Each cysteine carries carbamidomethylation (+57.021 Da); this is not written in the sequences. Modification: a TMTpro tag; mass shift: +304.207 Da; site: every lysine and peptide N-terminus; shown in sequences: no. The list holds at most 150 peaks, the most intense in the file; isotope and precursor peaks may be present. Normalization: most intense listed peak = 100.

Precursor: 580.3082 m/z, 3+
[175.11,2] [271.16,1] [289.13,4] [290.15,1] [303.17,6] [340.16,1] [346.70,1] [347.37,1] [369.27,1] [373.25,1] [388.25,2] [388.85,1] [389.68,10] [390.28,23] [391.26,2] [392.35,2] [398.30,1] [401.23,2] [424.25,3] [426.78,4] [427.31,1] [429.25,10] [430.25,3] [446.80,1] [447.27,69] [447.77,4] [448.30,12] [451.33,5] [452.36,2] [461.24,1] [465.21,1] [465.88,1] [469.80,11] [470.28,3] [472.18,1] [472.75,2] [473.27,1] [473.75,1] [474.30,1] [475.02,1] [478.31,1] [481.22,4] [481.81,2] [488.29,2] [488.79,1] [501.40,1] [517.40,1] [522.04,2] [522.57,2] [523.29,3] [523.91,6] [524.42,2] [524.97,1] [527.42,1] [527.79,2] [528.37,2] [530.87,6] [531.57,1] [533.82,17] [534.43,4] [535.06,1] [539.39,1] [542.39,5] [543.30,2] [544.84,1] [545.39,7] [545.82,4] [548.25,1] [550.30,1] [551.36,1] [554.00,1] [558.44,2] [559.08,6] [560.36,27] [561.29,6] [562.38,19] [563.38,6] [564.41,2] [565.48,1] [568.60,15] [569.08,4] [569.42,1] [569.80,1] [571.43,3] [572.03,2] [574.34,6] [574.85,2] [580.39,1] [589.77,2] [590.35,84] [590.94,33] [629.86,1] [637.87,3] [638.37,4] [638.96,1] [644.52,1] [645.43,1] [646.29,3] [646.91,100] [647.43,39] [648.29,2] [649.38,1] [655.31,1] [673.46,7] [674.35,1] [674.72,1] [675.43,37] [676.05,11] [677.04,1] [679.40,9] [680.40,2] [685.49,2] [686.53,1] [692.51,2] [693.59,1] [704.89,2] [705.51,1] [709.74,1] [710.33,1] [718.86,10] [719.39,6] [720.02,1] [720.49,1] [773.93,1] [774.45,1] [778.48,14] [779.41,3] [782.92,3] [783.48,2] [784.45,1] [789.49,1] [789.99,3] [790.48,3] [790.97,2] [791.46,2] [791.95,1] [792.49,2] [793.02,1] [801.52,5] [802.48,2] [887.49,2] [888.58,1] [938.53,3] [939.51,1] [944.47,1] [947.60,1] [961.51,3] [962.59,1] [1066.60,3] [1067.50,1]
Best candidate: SSAEVCQLLGSQR (confidence 0.99)
Mass error: +1.3 ppm
Explained intensity: 59%
Bonds covered: 9 of 12
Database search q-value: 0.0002
Protein's organism: Homo sapiens
Order not fixed by the main ion series: S1-E4
Assignments: 303.17 (y2), 390.28 (y3), 447.27 (y4), 560.36 (y5), 673.46 (y6), 801.52 (y7), 401.23 (y7^2), 961.51 (y8), 530.87 (y9^2), 679.40 (b4), 778.48 (b5), 389.68 (b5^2), 938.53 (b6), 469.80 (b6^2), 1066.60 (b7), 533.82 (b7^2), 590.35 (b8^2), 646.91 (b9^2), 675.43 (b10^2), 718.86 (b11^2), 782.92 (b12^2), 429.25 (y4-H2O), 542.39 (y5-H2O), 451.33 (a2), 391.26 (y3 13C), 561.29 (y5 13C), 674.35 (y6 13C), 680.40 (b4 13C), 779.41 (b5 13C), 802.48 (y7 13C), 939.51 (b6 13C), 962.59 (y8 13C), 1067.50 (b7 13C)

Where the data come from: In terms of species, the sample is from Homo sapiens. The sample: material: cultured cells; extract: OOPS interface (RNA-bound proteins); mixed conditions: mesothelioma patient-derived cell lines 7T, 8T, 13T and healthy primary control cells. Digest: trypsin. Acquisition: CID on Orbitrap Fusion Lumos. Fragment m/z values are accurate only to about 0.5.